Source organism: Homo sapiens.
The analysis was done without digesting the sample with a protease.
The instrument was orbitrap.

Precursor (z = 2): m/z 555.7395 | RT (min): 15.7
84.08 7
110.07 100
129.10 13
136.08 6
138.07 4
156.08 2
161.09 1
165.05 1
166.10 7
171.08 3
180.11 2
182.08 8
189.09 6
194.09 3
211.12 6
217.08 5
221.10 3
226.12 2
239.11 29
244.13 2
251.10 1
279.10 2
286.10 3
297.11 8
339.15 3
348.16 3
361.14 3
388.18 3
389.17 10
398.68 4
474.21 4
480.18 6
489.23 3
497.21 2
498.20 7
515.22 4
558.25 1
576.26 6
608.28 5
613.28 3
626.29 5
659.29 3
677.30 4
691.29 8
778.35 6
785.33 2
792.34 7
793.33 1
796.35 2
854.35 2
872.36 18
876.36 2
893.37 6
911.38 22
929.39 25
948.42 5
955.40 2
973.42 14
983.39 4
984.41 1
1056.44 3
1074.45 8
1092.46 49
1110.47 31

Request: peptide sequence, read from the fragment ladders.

Neutral precursor mass: 1109.464 Da, from m/z 555.7395 at charge 2+.

Stepping through the y ions from the C-terminus, beginning from water plus a proton (19.018):
y1 182.08: +163.06 = Y
y2 297.11: +115.03 = D
y(n) 613.28: +316.17 = a gap, not read here
y(n) 785.33: +172.05 = a gap that may be D + G (this step gives no order)
y(n) 872.36: +87.03 = S
y(n) 973.42: +101.06 = T
Gap between the last y ion and the whole peptide (MH+): 137.05 = H

b series (read from the N-terminus; start 1.007, a proton):
b2 239.11: +238.10 = a gap that may be H + T (this step gives no order)
b(n) 498.20: +259.09 = a gap that may be M + Q (this step gives no order)
b(n) 626.29: +128.09 = K
b(n) 929.39: +303.10 = a gap, not read here
MH+ minus water minus the last b ion: 163.07 = Y

Across the two ladders, b 626.29 to the complement of y 297.11: 188.08 = a gap that may be G + M, or S + T (this step gives no order)

These singly charged ions give only part of the sequence: HTS<gap 172.05>K<gap 188.08>DY.

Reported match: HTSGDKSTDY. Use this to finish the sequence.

172.05: GD, 172.048 by calculation
188.08: ST, 188.080 by calculation
The peptide's calculated mass is 1109.463 Da.

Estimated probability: 99%
Fragment annotation: 182.08 = y1 | 297.11 = y2 | 613.28 = y5 | 785.33 = y7 | 872.36 = y8 | 973.42 = y9 | 239.11 = b2 | 498.20 = b5 | 626.29 = b6 | 929.39 = b9 | 279.10 = y2-H2O | 854.35 = y8-H2O | 955.40 = y9-H2O | 221.10 = b2-H2O | 480.18 = b5-H2O | 608.28 = b6-H2O | 348.16 = b7-H2O++ | 796.35 = b8-H2O | 398.68 = b8-H2O++ | 911.38 = b9-H2O | 211.12 = a2 | 1110.47 = precursor | 161.09 = internal-TS-CO | 171.08 = internal-TS-H2O | 189.09 = internal-TS | 217.08 = internal-TD | 244.13 = internal-DK | 361.14 = internal-TSGD | 388.18 = internal-SGDK | 84.08 = immonium K-NH3 | 110.07 = immonium H | 136.08 = immonium Y